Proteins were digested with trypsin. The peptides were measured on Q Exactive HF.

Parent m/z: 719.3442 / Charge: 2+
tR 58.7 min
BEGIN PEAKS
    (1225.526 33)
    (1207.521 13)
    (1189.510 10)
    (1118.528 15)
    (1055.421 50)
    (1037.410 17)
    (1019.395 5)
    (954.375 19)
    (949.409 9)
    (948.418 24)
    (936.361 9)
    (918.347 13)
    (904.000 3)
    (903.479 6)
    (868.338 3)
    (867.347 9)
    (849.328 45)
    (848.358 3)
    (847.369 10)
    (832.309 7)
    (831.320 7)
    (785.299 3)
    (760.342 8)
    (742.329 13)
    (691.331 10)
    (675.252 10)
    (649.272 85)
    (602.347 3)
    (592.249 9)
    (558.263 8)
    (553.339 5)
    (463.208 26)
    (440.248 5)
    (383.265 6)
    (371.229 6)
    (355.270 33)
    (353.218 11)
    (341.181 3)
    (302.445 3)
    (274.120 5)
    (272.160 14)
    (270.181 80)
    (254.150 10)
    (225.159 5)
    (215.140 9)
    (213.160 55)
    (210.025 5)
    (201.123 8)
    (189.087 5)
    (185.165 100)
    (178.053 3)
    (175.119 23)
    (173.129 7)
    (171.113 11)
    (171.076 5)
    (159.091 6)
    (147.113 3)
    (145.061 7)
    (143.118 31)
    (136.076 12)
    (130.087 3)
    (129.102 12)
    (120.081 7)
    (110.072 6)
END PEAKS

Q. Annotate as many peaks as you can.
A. a2 185.165; y6 649.272; b3 270.181; b2 213.160; y9 1055.421; y7-H2O 849.328; y11 1225.526; a4 355.270; int. GI-CO 143.118; y4 463.208; y1 175.119; y8 954.375; y9-H2O 1037.410; int. GIT 272.160; y11-H2O 1207.521; int. GI 171.113; int. GIT-H2O 254.150; int. IT 215.140; y8-H2O 936.361; y5 592.249; y7 867.347; imm W 159.091; b4 383.265; int. VGIT 371.229; int. TS-H2O 171.076; int. TS 189.087; b6-H2O 553.339

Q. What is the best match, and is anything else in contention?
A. LVGITSW(diox)GEGC(cam)AR
Estimated confidence: probable, 90%

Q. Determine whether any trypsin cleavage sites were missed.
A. Count: 0.